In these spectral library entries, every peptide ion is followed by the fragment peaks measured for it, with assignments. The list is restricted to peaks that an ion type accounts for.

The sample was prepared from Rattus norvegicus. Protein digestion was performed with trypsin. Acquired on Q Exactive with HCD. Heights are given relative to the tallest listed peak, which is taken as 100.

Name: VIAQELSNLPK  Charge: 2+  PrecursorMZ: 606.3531
147.113 13 y(1)
173.128 8 int LS-CO
185.165 100 a(2)
200.103 13 int AQ
201.123 4 int LS
202.082 11 int SN
213.159 47 b(2)
226.154 5 y(2)-H2O
244.165 40 y(2)
258.107 4 int QE
284.196 4 b(3)
315.166 3 int LSN
325.185 5 int NLP
329.144 10 int AQE
357.248 4 y(3)
371.192 3 int QEL
455.752 8 y(8)-H2O++
471.289 10 y(4)
558.325 25 y(5)
671.407 24 y(6)
800.455 40 y(7)
911.478 12 y(8)-NH3
928.511 16 y(8)
981.526 4 y(9)-H2O
982.518 4 y(9)-NH3
999.543 74 y(9)
Certainty: 99%

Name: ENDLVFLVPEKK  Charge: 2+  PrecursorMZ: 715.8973
147.113 10 y(1)
201.123 22 int DL-CO
226.082 17 b(2)-H2O
227.103 11 int PE
229.118 16 int DL
233.165 8 int FL-CO
244.092 6 b(2)
257.197 5 y(2)-H2O
261.160 11 int FL
275.207 22 y(2)
341.109 34 b(3)-H2O
343.162 7 int NDL
355.197 24 int PEK
359.119 34 b(3)
360.226 9 int LVF
444.210 5 a(4)
454.195 14 b(4)-H2O
455.180 7 b(4)-NH3
472.203 11 b(4)
483.291 5 y(4)-H2O
501.303 100 y(4)
553.263 9 b(5)-H2O
600.372 14 y(5)
713.456 12 y(6)
860.525 51 y(7)
959.592 26 y(8)
1187.708 6 y(10)
Certainty: 99%

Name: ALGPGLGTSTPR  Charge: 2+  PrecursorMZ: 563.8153
143.118 3 int LG-CO
155.081 20 int GP
157.134 20 a(2)
171.112 3 int LG
175.119 11 y(1)
185.128 12 b(2)
189.087 11 int TS
212.103 19 int GPG
242.150 6 b(3)
255.146 7 y(2)-NH3
268.165 3 int LGP
272.171 3 y(2)
325.186 9 int LGPG
434.238 9 y(9)-H2O++
443.243 37 y(9)++
460.252 12 y(4)
462.747 14 y(10)-H2O++
471.756 13 y(10)++
561.297 18 y(5)
600.305 10 y(6)-H2O
618.320 100 y(6)
731.400 18 y(7)
770.422 3 y(8)-H2O
788.424 51 y(8)
885.479 20 y(9)
942.496 35 y(10)
Certainty: 99%